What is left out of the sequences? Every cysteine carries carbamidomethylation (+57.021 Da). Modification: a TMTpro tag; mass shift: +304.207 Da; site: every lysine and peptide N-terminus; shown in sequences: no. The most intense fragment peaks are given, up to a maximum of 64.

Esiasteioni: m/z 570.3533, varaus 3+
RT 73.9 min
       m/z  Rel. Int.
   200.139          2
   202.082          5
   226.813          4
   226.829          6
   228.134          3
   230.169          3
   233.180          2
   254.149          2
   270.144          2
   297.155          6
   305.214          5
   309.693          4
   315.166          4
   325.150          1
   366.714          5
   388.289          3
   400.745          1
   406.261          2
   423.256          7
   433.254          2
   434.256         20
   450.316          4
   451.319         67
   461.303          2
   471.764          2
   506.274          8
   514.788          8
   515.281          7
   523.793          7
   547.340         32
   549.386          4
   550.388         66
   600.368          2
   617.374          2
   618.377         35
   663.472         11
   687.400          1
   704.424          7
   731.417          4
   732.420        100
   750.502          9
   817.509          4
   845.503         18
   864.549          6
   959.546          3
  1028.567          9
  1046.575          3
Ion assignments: 451.319 y1+, 550.388 y2+, 663.472 y3+, 750.502 y4+, 864.549 y5+, 434.256 b1+, 547.340 b2+, 618.377 b3+, 732.420 b4+, 845.503 b5+, 959.546 b6+, 1046.575 b7+, 600.368 b3-H2O+, 1028.567 b7-H2O+, 406.261 a1+, 704.424 a4+, 817.509 a5+, 200.139 internal-NI-CO, 202.082 internal-NS, 228.134 internal-NI, 297.155 internal-INS-H2O, 315.166 internal-INS, 305.214 tag ion
Peptide call: EIANINSLVK
Match probability: 99%
Alternatives: none
Chemical formula: C64[13C]14H135N15[15N]4O22
Theoretical neutral mass: 1708.0380 Da
Error: +0.0 ppm
Intensity explained: 82%
Protein: Putative dehydrogenase (Bd3160, Q6MIJ6)
Position in protein: 99-108

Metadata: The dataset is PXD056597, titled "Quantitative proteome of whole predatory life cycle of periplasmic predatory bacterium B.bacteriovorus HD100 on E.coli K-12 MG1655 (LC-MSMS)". Sample from Bdellovibrio bacteriovorus HD100. Conditions of this sample: strain: HD100 and K-12 MG1655; material: cell pellet; genotype: wild type; medium: Ca/HEPES buffer. Proteins were proteolysed with trypsin. Source instrument: Orbitrap Fusion Lumos.